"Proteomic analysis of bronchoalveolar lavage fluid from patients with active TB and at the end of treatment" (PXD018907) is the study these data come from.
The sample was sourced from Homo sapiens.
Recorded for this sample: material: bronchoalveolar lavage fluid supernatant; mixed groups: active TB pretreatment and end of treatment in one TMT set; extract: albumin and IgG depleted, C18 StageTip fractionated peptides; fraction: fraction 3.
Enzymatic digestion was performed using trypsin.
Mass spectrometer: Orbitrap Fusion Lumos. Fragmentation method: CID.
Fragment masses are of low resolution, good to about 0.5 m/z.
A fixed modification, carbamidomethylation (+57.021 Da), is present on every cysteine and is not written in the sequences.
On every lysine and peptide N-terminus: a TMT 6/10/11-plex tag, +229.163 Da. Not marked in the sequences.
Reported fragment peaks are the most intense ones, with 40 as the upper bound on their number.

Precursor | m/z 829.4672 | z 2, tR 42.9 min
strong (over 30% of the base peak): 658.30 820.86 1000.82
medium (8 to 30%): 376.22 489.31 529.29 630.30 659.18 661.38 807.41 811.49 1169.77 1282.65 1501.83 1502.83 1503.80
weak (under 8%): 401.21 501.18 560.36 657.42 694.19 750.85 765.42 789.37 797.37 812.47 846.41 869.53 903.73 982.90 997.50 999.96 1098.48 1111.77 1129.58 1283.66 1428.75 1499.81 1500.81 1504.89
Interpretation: GNQEPGGQTALK, probability 99%
Mods: only the fixed ones
Monoisotopic mass: 1656.9201 Da
Precursor mass error: -0.1 ppm
Backbone bonds with an ion: 9 of 11
Source protein: Alpha-2-antiplasmin (SERPINF2, P08697)
Residues: 53-64
Species: Homo sapiens
Measured neutral mass: 1656.920 Da
Residues the ladder does not order: G1-N2, P5-G6
Peak annotations:
y(8)+: 1000.82
b(4)+: 658.30
p-H2O++: 820.86
a(4)+: 630.30
y(1)+: 376.22
b(3)+: 529.29
b(11)+: 1282.65
y(2)+: 489.31
y(4)+: 661.38
b(4)+ M+1: 659.18
b(8)+: 997.50
y(3)+: 560.36
y(9)+: 1129.58
a(3)+: 501.18
b(2)+: 401.21
b(11)+ M+1: 1283.66
y(6)+: 846.41
b(9)+: 1098.48
b(7)+: 869.53
y(5)+: 789.37